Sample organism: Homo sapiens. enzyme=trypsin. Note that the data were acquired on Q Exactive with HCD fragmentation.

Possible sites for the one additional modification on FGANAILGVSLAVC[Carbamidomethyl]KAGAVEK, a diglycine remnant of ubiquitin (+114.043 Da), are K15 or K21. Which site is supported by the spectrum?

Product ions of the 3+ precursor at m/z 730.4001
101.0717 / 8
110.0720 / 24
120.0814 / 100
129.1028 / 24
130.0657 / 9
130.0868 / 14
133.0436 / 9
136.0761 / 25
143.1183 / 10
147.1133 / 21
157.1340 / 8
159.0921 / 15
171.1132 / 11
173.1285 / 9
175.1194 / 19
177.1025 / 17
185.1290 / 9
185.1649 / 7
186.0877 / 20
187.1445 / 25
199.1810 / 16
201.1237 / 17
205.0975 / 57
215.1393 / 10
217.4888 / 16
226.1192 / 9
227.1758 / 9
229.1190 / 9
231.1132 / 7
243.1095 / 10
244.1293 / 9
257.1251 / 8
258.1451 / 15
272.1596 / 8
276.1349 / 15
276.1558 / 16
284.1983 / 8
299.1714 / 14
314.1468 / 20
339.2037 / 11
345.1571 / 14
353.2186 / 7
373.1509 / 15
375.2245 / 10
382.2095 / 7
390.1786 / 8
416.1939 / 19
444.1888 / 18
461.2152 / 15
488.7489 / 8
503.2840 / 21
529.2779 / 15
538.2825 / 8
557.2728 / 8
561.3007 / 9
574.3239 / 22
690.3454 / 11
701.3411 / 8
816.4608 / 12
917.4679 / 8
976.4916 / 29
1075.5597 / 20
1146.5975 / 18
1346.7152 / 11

The modification sits at K15, so the peptide is FGANAILGVSLAVC[Carbamidomethyl]K[GG]AGAVEK. A modification at K15 accounts for y1 at 147.1133, y5 at 503.2840 and y6 at 574.3239, whereas one at K21 does not.

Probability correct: 99%
Fragment ions: {"y1": 147.11, "y2": 276.16, "y3": 375.22, "y5": 503.28, "y6": 574.32, "y7": 816.46, "y8": 976.49, "y8²⁺": 488.75, "y9": 1075.56, "y9²⁺": 538.28, "y10": 1146.60, "y12": 1346.72, "b2": 205.10, "b3": 276.13, "b4": 390.18, "b5": 461.22, "y1-H2O": 129.10, "y1-NH3": 130.09, "y2-H2O": 258.15, "y9-H2O²⁺": 529.28, "b4-NH3": 373.15, "b5-NH3": 444.19, "b6-NH3": 557.27, "a2": 177.10, "int. LG-CO": 143.12, "int. AI-CO": 157.13, "int. LG": 171.11, "int. SL-CO": 173.13, "int. AI": 185.13, "int. AN": 186.09, "int. IL-CO": 199.18, "int. SL": 201.12, "int. GVS-H2O": 226.12, "int. IL": 227.18, "int. VE": 229.12, "int. GAN": 243.11, "int. GVS": 244.13, "int. ANA": 257.13, "int. SLA": 272.16, "int. ILG": 284.20, "int. NAI": 299.17, "int. GANA": 314.15, "immonium F": 120.08, "immonium C(cam)": 133.04}